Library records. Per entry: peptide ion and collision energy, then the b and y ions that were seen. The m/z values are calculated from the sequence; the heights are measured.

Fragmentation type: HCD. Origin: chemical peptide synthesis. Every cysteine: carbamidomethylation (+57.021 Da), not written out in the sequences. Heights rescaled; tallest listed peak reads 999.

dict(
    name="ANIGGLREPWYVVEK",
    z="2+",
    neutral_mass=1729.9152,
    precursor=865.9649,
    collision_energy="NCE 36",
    mz=[147.113, 186.087, 276.155, 299.171, 356.193, 375.224, 413.214, 454.751, 474.292, 526.298, 547.791, 629.322, 637.356, 678.857, 682.399, 811.442, 823.435, 908.495, 920.488, 1049.530, 1094.574, 1205.631, 1257.637, 1356.706, 1432.758, 1455.774, 1584.817],
    intensity=[794, 999, 666, 102, 26, 512, 26, 26, 179, 38, 128, 359, 90, 38, 256, 359, 26, 102, 51, 38, 973, 38, 960, 487, 141, 128, 77],
    ion=["y1", "b2", "y2", "b3", "b4", "y3", "b5", "b9++", "y4", "b6", "b10++", "b11++", "y5", "b12++", "b7", "b8", "y6", "b9", "y7", "y8", "b10", "y9", "b11", "b12", "y12", "b13", "b14"]
)

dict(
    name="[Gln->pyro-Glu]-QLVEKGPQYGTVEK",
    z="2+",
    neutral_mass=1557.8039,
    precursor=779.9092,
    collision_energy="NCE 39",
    mz=[147.113, 225.123, 276.155, 324.192, 375.224, 453.234, 461.237, 476.271, 513.766, 533.293, 553.796, 581.329, 618.317, 638.351, 696.356, 735.404, 824.415, 863.462, 921.468, 978.489, 1083.547, 1106.584, 1235.627],
    intensity=[999, 210, 959, 769, 500, 150, 50, 300, 50, 879, 160, 60, 90, 559, 759, 110, 110, 240, 490, 939, 70, 260, 110],
    ion=["y1", "b2", "y2", "b3", "y3", "b4", "y8++", "y4", "b9++", "y5", "y10++", "b5", "y11++", "b6", "y6", "b7", "y7", "b8", "y8", "y9", "b10", "y10", "y11"]
)

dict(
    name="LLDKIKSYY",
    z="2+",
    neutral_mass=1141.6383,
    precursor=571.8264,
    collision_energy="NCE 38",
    mz=[182.081, 227.175, 342.202, 345.145, 401.229, 432.177, 458.742, 470.297, 515.284, 560.271, 583.381, 673.356, 711.476, 798.508, 801.451, 916.477, 961.572, 1029.562],
    intensity=[799, 430, 180, 330, 80, 50, 120, 569, 160, 999, 300, 380, 50, 120, 310, 599, 30, 150],
    ion=["y1", "b2", "b3", "y2", "y6++", "y3", "y7++", "b4", "y8++", "y4", "b5", "y5", "b6", "b7", "y6", "y7", "b8", "y8"]
)

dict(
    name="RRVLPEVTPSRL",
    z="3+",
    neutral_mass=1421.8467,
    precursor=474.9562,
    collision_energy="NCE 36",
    mz=[132.102, 157.108, 206.643, 236.648, 263.185, 287.171, 288.203, 311.711, 313.210, 375.235, 376.232, 412.278, 425.767, 449.753, 472.288, 476.290, 524.817, 525.362, 568.333, 573.336, 633.880, 672.404, 751.457, 801.446, 850.526, 898.499, 1011.583, 1110.652],
    intensity=[70, 180, 110, 150, 180, 40, 30, 90, 20, 90, 919, 70, 230, 50, 999, 410, 40, 50, 190, 619, 20, 460, 130, 210, 40, 310, 40, 40],
    ion=["y1", "b2++", "b3++", "y4++", "b4++", "y5++", "y2", "b5++", "b2", "y3", "b6++", "b3", "b7++", "y8++", "y4", "b8++", "b9++", "b4", "b10++", "y5", "y11++", "y6", "b6", "y7", "b7", "y8", "y9", "y10"]
)

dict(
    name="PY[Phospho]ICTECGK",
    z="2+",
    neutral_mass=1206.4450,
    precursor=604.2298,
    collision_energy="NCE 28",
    mz=[147.113, 204.134, 341.090, 364.165, 454.174, 493.208, 594.255, 614.204, 715.252, 754.286, 844.295, 867.370, 1110.400],
    intensity=[190, 370, 999, 480, 340, 90, 210, 140, 40, 210, 110, 330, 70],
    ion=["y1", "y2", "b2", "y3", "b3", "y4", "y5", "b4", "b5", "y6", "b6", "y7", "y8"]
)